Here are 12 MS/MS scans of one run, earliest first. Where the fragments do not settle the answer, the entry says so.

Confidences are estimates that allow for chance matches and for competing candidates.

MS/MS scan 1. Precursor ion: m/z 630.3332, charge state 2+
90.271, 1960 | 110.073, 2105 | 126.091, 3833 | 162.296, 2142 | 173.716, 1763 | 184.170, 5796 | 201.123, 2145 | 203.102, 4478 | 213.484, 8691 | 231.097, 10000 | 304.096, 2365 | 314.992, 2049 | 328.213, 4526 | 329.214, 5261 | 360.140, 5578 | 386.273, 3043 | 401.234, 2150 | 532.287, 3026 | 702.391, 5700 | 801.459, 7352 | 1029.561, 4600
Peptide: TEEVVK(ac)QTQR
Conf.: almost certain
Error: +0.1 ppm | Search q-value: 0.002 | Protein's organism: Homo sapiens | Precursor neutral mass: 1258.652 Da
Assignments: 231.097 -> b2 | 801.459 -> y6 | 702.391 -> y5 | 360.140 -> b3 | 1029.561 -> y8 | 203.102 -> a2 | 126.091 -> immonium K(ac)-NH3 | 532.287 -> y4 | 401.234 -> y6++

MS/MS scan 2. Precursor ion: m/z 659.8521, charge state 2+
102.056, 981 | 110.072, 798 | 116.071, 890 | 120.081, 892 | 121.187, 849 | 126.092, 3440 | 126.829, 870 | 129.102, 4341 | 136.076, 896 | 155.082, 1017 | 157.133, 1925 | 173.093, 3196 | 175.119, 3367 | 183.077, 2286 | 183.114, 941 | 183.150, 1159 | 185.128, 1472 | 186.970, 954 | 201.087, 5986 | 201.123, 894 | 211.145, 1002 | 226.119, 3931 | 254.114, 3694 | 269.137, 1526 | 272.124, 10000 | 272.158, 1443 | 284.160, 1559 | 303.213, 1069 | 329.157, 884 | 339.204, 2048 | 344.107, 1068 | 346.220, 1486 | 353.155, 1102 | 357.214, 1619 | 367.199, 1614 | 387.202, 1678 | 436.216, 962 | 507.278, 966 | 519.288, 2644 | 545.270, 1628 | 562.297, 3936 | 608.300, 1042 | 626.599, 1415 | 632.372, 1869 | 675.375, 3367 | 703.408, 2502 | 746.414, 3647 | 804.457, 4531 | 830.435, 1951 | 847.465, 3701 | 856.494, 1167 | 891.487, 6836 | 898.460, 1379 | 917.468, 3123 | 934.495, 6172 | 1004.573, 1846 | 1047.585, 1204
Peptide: EAALSTALSEK(carb)R
Conf.: highly likely
Error: +0.6 ppm | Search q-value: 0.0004 | Protein's organism: Homo sapiens | Precursor neutral mass: 1317.690 Da
Assignments: 272.124 -> b3 | 934.495 -> y8 | 201.087 -> b2 | 562.297 -> y4 | 847.465 -> y7 | 254.114 -> b3-H2O | 746.414 -> y6 | 175.119 -> y1 | 675.375 -> y5 | 173.093 -> a2 | 917.468 -> y8-NH3 | 183.077 -> b2-H2O | 830.435 -> y7-NH3 | 157.133 -> int AL-CO | 545.270 -> y4-NH3 | 367.199 -> b4-H2O | 346.220 -> y2 | 185.128 -> int AL | 1047.585 -> y9 | 102.056 -> a1 | 183.114 -> int LS-H2O | 201.123 -> int LS

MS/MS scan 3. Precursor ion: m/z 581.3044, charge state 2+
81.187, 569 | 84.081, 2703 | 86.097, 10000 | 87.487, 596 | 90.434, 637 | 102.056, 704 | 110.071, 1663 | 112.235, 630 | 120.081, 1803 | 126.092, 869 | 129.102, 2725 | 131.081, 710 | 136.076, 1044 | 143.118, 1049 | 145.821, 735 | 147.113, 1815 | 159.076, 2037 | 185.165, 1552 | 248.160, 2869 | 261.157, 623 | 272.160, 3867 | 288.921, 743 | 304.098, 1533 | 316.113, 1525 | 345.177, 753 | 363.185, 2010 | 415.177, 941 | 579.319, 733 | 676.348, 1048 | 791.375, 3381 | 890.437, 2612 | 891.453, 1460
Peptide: TGLVDEAIDTK
Conf.: almost certain
Error: +1.5 ppm | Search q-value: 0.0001 | Protein's organism: Homo sapiens | Precursor neutral mass: 1160.594 Da
Assignments: 86.097 -> immonium L/I | 272.160 -> b3 | 791.375 -> y7 | 248.160 -> y2 | 129.102 -> y1-H2O | 84.081 -> immonium K-NH3 | 890.437 -> y8 | 159.076 -> b2 | 363.185 -> y3 | 147.113 -> y1 | 316.113 -> int DEA | 676.348 -> y6 | 345.177 -> y3-H2O | 131.081 -> a2 | 102.056 -> immonium E

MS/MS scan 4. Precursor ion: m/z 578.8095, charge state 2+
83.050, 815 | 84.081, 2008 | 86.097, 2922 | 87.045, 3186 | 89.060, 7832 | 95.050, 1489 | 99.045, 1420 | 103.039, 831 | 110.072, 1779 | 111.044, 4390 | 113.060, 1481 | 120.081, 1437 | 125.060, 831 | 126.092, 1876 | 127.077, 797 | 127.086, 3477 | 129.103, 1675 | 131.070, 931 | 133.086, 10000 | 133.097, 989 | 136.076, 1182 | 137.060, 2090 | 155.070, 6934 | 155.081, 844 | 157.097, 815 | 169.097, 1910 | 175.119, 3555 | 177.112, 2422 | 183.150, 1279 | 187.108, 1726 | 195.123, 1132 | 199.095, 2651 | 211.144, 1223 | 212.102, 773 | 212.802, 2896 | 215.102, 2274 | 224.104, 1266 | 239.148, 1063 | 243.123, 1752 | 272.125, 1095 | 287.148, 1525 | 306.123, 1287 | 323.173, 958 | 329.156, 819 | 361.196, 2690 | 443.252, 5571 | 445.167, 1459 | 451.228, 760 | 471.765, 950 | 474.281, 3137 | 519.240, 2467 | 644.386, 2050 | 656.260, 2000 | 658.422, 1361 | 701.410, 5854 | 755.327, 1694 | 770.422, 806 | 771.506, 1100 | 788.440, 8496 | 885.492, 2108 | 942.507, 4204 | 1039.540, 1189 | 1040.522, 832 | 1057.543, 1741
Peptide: VDGPSGK(ac)LWR
Conf.: almost certain
Error: +0.7 ppm | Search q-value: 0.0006 | Protein's organism: Homo sapiens | Precursor neutral mass: 1155.604 Da
Assignments: 788.440 -> y6 | 701.410 -> y5 | 443.252 -> y7++ | 942.507 -> y8 | 175.119 -> y1 | 474.281 -> y3 | 86.097 -> immonium L/I | 361.196 -> y2 | 215.102 -> b2 | 885.492 -> y7 | 644.386 -> y4 | 126.092 -> immonium K(ac)-NH3 | 1057.543 -> y9 | 187.108 -> a2 | 1039.540 -> y9-H2O | 272.125 -> b3 | 471.765 -> y8++ | 1040.522 -> y9-NH3 | 770.422 -> y6-H2O

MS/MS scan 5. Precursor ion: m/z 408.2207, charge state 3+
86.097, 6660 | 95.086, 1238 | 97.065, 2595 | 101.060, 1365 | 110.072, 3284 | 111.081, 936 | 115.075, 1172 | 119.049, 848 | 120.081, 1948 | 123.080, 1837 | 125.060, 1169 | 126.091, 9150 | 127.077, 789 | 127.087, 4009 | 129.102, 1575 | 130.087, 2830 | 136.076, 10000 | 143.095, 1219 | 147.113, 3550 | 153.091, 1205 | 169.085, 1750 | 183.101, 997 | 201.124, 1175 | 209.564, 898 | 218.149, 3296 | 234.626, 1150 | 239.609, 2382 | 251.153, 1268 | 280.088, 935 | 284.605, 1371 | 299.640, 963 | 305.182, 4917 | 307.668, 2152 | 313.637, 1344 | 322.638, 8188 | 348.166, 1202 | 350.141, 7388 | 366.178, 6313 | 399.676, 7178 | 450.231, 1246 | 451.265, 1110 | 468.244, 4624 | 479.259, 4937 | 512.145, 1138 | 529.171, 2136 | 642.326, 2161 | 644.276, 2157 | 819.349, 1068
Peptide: DLHLYLYSAK
Conf.: almost certain
Error: +0.7 ppm | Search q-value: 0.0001 | Protein's organism: Homo sapiens | Precursor neutral mass: 1221.640 Da
Assignments: 136.076 -> immonium Y | 86.097 -> immonium L/I | 366.178 -> b3 | 479.259 -> b4 | 305.182 -> y3 | 468.244 -> y4 | 147.113 -> y1 | 218.149 -> y2 | 110.072 -> immonium H | 130.087 -> y1-NH3 | 642.326 -> b5 | 129.102 -> y1-H2O | 450.231 -> y4-H2O | 348.166 -> b3-H2O | 201.124 -> a2 | 234.626 -> y4++ | 451.265 -> a4

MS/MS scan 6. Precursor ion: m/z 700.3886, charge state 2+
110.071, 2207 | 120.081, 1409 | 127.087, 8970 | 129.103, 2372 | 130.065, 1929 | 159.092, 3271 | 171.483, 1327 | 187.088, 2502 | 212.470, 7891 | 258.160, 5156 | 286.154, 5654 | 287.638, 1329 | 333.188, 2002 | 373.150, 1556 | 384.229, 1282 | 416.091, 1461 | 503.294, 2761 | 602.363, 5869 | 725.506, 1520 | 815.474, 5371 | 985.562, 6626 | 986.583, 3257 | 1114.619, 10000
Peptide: VWEGLNVVK(ac)TGR
Conf.: almost certain
Error: +0.5 ppm | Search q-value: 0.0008 | Precursor neutral mass: 1398.763 Da
Assignments: 1114.619 -> y10 | 985.562 -> y9 | 602.363 -> y5 | 286.154 -> b2 | 815.474 -> y7 | 258.160 -> a2 | 159.092 -> immonium W | 503.294 -> y4 | 333.188 -> y3 | 373.150 -> int WEG

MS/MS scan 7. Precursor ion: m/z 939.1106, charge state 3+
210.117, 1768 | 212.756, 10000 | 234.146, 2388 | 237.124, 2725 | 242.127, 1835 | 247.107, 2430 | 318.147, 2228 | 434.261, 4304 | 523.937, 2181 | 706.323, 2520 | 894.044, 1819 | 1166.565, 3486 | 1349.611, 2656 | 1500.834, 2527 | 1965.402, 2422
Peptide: YTAQVDAEEKEDVK(ac)SC(cam)AEWVSLSK isolated at M+1
Conf.: less likely
Could also be: YTAQVDAEEK(ac)EDVKSC(cam)AEWVSLSK isolated at M+1 [less likely]
The site of the modification is ambiguous.
Precursor neutral mass: 2814.310 Da (M+1 peak)
Assignments (best match): 434.261 -> y4 | 1166.565 -> y10 | 237.124 -> a2 | 247.107 -> b2-H2O | 234.146 -> y2 | 318.147 -> b3-H2O

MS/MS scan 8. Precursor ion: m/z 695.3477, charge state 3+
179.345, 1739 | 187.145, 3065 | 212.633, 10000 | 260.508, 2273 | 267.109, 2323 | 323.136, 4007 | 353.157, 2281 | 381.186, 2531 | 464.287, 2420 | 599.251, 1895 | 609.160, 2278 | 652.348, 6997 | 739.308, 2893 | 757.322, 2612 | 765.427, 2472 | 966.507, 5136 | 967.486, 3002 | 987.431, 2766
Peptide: HEFQGGTFTISNLGMFGIK
Conf.: highly likely
Error: +0.8 ppm | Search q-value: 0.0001 | Protein's organism: Homo sapiens | Precursor neutral mass: 2083.021 Da
Assignments: 652.348 -> y6 | 966.507 -> y9 | 739.308 -> b7-H2O | 987.431 -> b9-H2O | 757.322 -> b7 | 765.427 -> y7 | 464.287 -> y4 | 267.109 -> b2 | 599.251 -> b5

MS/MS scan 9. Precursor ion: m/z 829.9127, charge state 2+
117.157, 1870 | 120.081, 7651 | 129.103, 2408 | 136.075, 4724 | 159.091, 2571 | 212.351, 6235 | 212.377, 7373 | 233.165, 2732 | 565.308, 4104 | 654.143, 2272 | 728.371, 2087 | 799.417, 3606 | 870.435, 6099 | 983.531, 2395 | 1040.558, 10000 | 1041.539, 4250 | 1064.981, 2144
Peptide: DSMATLGLAAYGYGIR
Conf.: highly likely
Error: -1.5 ppm | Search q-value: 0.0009 | Precursor neutral mass: 1657.811 Da
Assignments: 1040.558 -> y10 | 870.435 -> y8 | 136.075 -> immonium Y | 565.308 -> y5 | 799.417 -> y7 | 983.531 -> y9 | 728.371 -> y6

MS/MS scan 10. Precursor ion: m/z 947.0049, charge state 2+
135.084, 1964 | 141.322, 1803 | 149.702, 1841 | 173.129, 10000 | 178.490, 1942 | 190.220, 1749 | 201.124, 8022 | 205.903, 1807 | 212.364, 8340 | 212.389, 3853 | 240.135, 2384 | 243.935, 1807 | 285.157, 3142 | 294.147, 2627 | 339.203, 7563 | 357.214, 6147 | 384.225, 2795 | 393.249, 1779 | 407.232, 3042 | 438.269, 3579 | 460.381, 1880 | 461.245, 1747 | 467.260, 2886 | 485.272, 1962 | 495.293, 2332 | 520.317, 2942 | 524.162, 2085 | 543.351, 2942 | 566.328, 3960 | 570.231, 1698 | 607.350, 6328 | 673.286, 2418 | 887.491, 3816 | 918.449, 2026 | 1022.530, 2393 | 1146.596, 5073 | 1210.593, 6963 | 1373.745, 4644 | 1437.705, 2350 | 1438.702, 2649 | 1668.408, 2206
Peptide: TVVGVGAVGMAC(cam)AISILM(ox)K
Conf.: almost certain
Error: +1.0 ppm | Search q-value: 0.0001 | Protein's organism: Homo sapiens | Precursor neutral mass: 1891.995 Da
Assignments: 173.129 -> a2 | 201.124 -> b2 | 339.203 -> b4-H2O | 1210.593 -> y11 | 607.350 -> y5 | 357.214 -> b4 | 1146.596 -> y11-CH4SO | 566.328 -> b7-H2O | 438.269 -> b5-H2O | 285.157 -> int GVGA | 407.232 -> y3 | 520.317 -> y4 | 543.351 -> y5-CH4SO | 294.147 -> y2 | 1022.530 -> y9 | 495.293 -> b6-H2O | 461.245 -> int SILM(ox)

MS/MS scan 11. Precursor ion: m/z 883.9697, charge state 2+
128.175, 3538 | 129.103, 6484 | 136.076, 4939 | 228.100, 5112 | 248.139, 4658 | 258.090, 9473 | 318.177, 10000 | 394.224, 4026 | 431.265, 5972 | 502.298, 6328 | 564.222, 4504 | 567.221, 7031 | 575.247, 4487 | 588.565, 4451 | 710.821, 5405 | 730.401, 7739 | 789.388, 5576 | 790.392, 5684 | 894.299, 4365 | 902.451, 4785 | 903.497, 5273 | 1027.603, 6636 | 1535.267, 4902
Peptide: GTSFEFALAIVEALNGK
Conf.: highly likely
Error: -0.1 ppm | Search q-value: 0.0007 | Protein's organism: Homo sapiens | Precursor neutral mass: 1765.925 Da
Assignments: 318.177 -> y3 | 730.401 -> y7 | 1027.603 -> y10 | 129.103 -> y1-H2O | 502.298 -> y5 | 431.265 -> y4 | 228.100 -> b3-H2O

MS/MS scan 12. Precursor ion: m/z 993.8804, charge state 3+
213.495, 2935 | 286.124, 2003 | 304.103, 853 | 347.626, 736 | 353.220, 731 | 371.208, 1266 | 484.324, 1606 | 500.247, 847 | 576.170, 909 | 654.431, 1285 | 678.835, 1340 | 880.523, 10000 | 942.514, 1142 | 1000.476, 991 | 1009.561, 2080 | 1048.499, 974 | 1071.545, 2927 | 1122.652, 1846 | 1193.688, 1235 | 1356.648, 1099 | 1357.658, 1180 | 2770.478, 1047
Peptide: APALGGSFAGLEPM(ox)GLLWALEPEK(ac)PLVR isolated at M+2
Conf.: highly likely
Could also be: APALGGSFAGLEPMGLLW(ox)ALEPEK(ac)PLVR isolated at M+2 [less likely]
The site of the modification is ambiguous.
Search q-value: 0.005 | Precursor neutral mass: 2978.619 Da (M+2 peak)
Assignments (best match): 880.523 -> y7 | 1071.545 -> b12 | 1009.561 -> y8 | 1122.652 -> y9 | 484.324 -> y4 | 654.431 -> y5 | 371.208 -> int LWA | 1193.688 -> y10 | 942.514 -> b11 | 500.247 -> int WALE | 353.220 -> b4

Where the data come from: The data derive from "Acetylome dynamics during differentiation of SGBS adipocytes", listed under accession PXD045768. Species sampled: Homo sapiens. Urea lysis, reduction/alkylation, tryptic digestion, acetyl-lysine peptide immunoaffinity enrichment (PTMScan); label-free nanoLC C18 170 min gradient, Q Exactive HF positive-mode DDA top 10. Experimental condition: strain: SGBS; material: differentiating adipocytes (cells); treatment: adipogenic differentiation; extract: acetyl-lysine immunoaffinity enriched peptides. The digestion used trypsin. Spectra from Q Exactive HF.